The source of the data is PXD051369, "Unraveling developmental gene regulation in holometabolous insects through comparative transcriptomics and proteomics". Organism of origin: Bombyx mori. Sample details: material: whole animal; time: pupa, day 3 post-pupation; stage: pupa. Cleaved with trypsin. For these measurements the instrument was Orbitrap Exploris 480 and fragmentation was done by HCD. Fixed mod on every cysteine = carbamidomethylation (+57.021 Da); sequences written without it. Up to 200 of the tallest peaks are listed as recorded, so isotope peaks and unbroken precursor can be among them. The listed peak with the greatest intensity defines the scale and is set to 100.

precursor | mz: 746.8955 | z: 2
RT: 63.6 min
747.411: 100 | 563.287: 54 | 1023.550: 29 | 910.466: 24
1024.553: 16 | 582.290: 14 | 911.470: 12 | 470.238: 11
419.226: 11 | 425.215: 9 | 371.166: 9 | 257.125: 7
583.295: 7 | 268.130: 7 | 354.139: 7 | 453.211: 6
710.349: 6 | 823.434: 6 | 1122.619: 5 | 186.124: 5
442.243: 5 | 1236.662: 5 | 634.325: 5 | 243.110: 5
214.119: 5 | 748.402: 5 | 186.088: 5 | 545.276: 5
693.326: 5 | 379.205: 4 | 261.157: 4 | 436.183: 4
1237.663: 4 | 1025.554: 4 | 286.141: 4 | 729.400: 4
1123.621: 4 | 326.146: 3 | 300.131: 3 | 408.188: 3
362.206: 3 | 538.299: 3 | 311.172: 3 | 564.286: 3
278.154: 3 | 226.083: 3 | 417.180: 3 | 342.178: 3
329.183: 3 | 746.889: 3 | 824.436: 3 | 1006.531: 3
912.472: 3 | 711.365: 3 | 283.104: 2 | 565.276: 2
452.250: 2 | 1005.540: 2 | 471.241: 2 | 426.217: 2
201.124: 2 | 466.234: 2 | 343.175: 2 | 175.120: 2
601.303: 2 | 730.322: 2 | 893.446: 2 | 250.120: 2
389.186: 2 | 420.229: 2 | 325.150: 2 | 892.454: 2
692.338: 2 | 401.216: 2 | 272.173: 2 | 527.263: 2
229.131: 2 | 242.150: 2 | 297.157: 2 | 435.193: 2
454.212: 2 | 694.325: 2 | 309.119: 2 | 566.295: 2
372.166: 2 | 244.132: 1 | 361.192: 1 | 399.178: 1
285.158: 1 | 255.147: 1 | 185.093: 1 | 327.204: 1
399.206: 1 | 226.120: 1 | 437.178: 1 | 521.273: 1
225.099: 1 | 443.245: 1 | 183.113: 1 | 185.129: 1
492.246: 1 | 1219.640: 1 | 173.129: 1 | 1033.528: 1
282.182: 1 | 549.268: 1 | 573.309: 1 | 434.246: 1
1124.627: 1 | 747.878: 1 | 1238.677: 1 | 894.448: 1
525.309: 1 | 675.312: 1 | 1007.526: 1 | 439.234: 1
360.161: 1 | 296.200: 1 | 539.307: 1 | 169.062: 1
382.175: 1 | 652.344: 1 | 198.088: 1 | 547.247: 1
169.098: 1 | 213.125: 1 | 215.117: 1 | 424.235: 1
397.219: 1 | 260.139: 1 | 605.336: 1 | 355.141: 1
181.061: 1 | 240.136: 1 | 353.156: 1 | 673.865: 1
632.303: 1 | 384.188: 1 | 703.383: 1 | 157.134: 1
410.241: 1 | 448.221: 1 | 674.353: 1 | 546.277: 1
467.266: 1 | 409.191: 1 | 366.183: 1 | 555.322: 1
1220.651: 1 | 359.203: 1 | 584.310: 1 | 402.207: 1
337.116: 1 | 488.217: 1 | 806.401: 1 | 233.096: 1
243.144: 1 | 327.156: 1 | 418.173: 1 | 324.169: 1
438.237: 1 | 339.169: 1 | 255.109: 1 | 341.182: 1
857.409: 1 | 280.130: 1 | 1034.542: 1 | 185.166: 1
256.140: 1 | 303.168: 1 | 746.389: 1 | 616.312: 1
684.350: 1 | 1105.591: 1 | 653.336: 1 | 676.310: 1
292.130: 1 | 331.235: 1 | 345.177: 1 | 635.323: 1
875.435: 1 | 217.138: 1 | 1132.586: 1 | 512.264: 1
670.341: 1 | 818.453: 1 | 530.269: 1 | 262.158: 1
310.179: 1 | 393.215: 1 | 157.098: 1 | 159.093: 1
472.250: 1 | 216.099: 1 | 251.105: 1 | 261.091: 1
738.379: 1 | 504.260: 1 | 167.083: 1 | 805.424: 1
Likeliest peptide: AGQNVISLQYGTNK - confident, 99%
Modified residues: none
Chemical formula: C64H105N19O22
Calculated mass: 1491.7682 Da
Error: +5.6 ppm
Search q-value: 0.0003
Order not shown by the fragments: A1-Q3, N13-K14
Assigned peaks:
261.157: y2
362.206: y3
419.226: y4
582.290: y5
710.349: y6
823.434: y7
910.466: y8
1023.550: y9
1122.619: y10
1236.662: y11
257.125: b3
371.166: b4
470.238: b5
243.144: y2-H2O
244.132: y2-NH3
345.177: y3-NH3
401.216: y4-H2O
692.338: y6-H2O
693.326: y6-NH3
805.424: y7-H2O
806.401: y7-NH3
892.454: y8-H2O
893.446: y8-NH3
1005.540: y9-H2O
1006.531: y9-NH3
1105.591: y10-NH3
1219.640: y11-NH3
673.865: y12-H2O^2
674.353: y12-NH3^2
353.156: b4-H2O
354.139: b4-NH3
453.211: b5-NH3
566.295: b6-NH3
652.344: b7-H2O
229.131: a3
343.175: a4
442.243: a5
738.379: precursor-NH3^2
746.889: precursor^2
173.129: int(IS-CO)
183.113: int(IS-H2O)
186.088: int(GQ)
186.124: int(NV-CO)
198.088: int(TN-H2O)
201.124: int(IS)
214.119: int(NV)
215.117: int(QN-CO)
216.099: int(TN)
242.150: int(LQ)
243.110: int(QN)
292.130: int(QY)
300.131: int(GQN)
311.172: int(SLQ-H2O)
327.204: int(NVI)
329.183: int(SLQ)
342.178: int(QNV)
436.183: int(YGTN)
492.246: int(SLQY)
262.158: y2 M+1
355.141: b4-NH3 M+1
372.166: b4 M+1
420.229: y4 M+1
443.245: a5 M+1
454.212: b5-NH3 M+1
471.241: b5 M+1
583.295: y5 M+1
694.325: y6-NH3 M+1
824.436: y7 M+1
894.448: y8-NH3 M+1
911.470: y8 M+1
912.472: y8 M+2
1007.526: y9-NH3 M+1
1024.553: y9 M+1
1025.554: y9 M+2
1123.621: y10 M+1
1124.627: y10 M+2
1220.651: y11-NH3 M+1
1237.663: y11 M+1
1238.677: y11 M+2